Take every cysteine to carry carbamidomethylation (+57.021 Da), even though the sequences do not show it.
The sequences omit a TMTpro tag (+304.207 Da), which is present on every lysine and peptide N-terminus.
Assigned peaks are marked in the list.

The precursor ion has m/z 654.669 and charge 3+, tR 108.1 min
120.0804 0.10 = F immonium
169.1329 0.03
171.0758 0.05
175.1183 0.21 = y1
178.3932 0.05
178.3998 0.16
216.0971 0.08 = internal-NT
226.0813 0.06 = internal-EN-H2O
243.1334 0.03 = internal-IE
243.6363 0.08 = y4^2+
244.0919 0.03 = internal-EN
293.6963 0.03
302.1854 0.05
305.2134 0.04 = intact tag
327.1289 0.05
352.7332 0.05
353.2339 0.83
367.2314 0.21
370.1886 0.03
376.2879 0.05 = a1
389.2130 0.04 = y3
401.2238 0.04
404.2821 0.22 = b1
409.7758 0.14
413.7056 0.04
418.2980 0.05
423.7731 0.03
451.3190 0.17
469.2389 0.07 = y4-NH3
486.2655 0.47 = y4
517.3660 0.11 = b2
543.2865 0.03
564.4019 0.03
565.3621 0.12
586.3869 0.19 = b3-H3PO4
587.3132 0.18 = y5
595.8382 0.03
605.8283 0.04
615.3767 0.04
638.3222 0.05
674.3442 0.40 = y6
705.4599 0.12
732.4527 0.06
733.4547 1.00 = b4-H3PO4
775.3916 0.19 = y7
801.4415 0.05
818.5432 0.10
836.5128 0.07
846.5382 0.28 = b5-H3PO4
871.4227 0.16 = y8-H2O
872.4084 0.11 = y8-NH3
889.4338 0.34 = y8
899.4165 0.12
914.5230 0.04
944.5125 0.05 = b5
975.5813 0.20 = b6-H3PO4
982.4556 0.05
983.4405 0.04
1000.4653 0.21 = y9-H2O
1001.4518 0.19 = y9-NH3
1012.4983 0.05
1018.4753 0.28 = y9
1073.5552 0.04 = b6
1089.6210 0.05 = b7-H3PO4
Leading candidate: VIS(+79.97)FIENTSTPVDR - 99%
Mods: phosphorylation on S3
Bonds covered: 10 of 13
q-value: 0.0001
Protein's organism: Homo sapiens
Measured neutral mass: 1960.985 Da

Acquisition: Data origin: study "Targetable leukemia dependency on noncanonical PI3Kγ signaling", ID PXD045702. Sample from Homo sapiens. Experimental condition: extract: phosphopeptide enrichment (Fe-NTA). The proteins were cleaved with trypsin. Precursors were fragmented using HCD; instrument: Orbitrap Fusion Lumos.